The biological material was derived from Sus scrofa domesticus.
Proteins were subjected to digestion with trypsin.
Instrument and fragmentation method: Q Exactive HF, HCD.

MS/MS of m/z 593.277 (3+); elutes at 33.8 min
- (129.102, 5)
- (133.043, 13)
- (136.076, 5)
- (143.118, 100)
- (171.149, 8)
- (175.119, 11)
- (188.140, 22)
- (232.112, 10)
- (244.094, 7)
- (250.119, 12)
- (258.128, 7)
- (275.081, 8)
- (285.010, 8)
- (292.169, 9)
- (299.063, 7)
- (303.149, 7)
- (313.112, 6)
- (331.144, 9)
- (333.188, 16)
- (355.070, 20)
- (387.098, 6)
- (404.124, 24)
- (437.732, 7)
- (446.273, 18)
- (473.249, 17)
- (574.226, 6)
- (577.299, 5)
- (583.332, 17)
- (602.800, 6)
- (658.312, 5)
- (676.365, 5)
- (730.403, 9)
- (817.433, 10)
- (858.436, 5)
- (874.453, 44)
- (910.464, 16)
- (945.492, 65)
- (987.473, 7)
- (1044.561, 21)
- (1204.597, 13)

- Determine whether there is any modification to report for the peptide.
  Yes. Mods: carbamidomethylation on the N-terminus, carbamidomethylation on C2 and carbamidomethylation on C5.

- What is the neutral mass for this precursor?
  In daltons, 1776.809, from (m/z − 1.00728) × 3.

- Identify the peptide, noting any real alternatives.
  - (cam)-LC(cam)NEC(cam)VAGSFHLSAR [85%]
- something else [15%]

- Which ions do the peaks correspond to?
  [(133.043, "Imm-C(cam)"), (143.118, "a1"), (175.119, "y1"), (244.094, "int(NE)"), (275.081, "int(C(cam)N)"), (292.169, "y5++"), (303.149, "a2"), (331.144, "b2"), (333.188, "y3"), (404.124, "int(C(cam)NE)"), (437.732, "y8++"), (446.273, "y4"), (473.249, "y9++"), (574.226, "b4"), (583.332, "y5"), (602.800, "y11++"), (658.312, "y12-H2O++"), (730.403, "y6"), (817.433, "y7"), (874.453, "y8"), (945.492, "y9"), (1044.561, "y10"), (1204.597, "y11")]

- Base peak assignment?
  Ion a1 is the peak at m/z 143.118: the first residue (L), charge 1+, minus CO.